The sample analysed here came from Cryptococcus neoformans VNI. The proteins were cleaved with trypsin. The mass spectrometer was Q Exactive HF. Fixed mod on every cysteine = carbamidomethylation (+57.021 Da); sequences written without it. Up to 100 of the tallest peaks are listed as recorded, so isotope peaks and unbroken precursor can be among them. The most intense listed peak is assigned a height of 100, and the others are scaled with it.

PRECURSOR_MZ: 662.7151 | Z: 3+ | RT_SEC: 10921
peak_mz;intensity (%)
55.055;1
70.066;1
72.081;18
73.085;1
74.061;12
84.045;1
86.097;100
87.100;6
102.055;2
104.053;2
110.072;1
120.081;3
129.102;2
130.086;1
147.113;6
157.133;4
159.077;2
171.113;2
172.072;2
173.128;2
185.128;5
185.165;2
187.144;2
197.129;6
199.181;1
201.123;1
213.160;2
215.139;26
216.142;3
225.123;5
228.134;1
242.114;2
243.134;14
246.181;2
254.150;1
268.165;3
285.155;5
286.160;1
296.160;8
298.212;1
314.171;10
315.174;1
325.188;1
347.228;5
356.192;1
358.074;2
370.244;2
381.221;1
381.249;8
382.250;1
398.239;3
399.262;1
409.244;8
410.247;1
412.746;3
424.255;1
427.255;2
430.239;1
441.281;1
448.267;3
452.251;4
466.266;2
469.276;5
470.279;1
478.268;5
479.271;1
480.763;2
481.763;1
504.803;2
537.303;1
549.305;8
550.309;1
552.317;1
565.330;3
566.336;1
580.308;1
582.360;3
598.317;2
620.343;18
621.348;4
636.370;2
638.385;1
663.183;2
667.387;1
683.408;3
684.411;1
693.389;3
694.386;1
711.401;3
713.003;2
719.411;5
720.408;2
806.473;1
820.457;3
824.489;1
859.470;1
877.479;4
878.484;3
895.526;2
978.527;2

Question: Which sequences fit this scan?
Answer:
1. EIALGNLLALTGTVAAMTVK | 0.99

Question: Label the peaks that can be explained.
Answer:
72.081,imm(V)
73.085,imm(V) isotope
74.061,y1++
84.045,imm(E-H2O)
86.097,imm(L/I)
87.100,imm(L/I) isotope
102.055,a1
104.053,imm(M)
129.102,y1-H2O
130.086,y1-NH3
147.113,y1
157.133,int. IA-CO
159.077,int. TG
171.113,int. LG
172.072,int. GN
173.128,int. TV-CO
185.128,int. IA
201.123,int. TV
215.139,a2
216.142,a2 isotope
225.123,b2-H2O
228.134,int. NL
243.134,b2
246.181,y2
285.155,int. LGN
286.160,int. LGN isotope
296.160,b3-H2O
298.212,int. IAL
314.171,b3
315.174,b3 isotope
347.228,y3
356.192,int. ALGN
398.239,int. LGNL
399.262,a4
409.244,b4-H2O
410.247,b4-H2O isotope
427.255,b4
430.239,y9-H2O++
466.266,b5-H2O
478.268,y4
479.271,y4 isotope
480.763,y10-H2O++
537.303,y11-H2O++
549.305,y5
550.309,y5 isotope
580.308,b6-H2O
598.317,b6
620.343,y6
621.348,y6 isotope
683.408,a7
684.411,a7 isotope
693.389,b7-H2O
711.401,b7
719.411,y7
720.408,y7 isotope
806.473,b8-H2O
820.457,y8
824.489,b8
859.470,y9-H2O
877.479,y9
878.484,y9 isotope
895.526,b9
978.527,y10

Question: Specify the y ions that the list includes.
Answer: y1, y2, y3, y4, y5, y6, y7, y8, y9 and y10.

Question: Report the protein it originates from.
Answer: Benzodiazapine receptor (CNAG_06453, J9VW34), residues 119 to 138.

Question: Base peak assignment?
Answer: m/z 86.097 is identified as imm(L/I), representing the immonium ion of leucine or isoleucine.

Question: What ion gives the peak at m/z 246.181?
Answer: m/z 246.181 is labelled y2, which refers to the last 2 residues (VK), charge 1+.